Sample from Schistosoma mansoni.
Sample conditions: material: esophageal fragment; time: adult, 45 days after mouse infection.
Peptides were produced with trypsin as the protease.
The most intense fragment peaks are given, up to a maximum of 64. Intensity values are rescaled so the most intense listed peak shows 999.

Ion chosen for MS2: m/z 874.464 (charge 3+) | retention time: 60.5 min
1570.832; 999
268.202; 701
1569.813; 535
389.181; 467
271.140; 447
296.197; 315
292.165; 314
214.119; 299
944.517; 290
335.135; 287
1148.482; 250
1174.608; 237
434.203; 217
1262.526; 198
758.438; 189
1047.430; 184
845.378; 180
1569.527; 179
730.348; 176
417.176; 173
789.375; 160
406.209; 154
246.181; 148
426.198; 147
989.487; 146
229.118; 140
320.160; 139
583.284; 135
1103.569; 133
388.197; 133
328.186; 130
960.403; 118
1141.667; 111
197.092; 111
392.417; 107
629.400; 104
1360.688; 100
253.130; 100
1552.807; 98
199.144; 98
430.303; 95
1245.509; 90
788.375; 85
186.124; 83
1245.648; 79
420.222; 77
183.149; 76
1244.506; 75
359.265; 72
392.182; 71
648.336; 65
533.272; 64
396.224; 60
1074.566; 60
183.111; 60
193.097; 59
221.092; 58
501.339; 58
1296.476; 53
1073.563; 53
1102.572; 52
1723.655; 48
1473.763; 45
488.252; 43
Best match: VNGYVVEYKPLNATEWEQAAIVK
Certainty: 90%
PTMs: none
Theoretical neutral mass: 2620.3537 Da
Intensity explained: 41%
Order not shown by the fragments: V1-N2, V6-K9, P10-N12, V22-K23
Annotation: 186.124 a2, 197.092 b2-NH3, 214.119 b2, 246.181 y2, 253.130 b3-H2O, 271.140 b3, 320.160 internal GYV, 328.186 internal VVE, 335.135 internal NGY, 359.265 y3, 392.182 internal VEY, 396.224 internal PLNA, 406.209 a4, 417.176 b4-NH3, 430.303 y4, 434.203 b4, 501.339 y5, 533.272 b5, 629.400 y6, 758.438 y7, 944.517 y8, 1073.563 y9, 1074.566 y9 isotope, 1174.608 y10, 1245.648 y11, 1552.807 y14-NH3, 1569.813 y14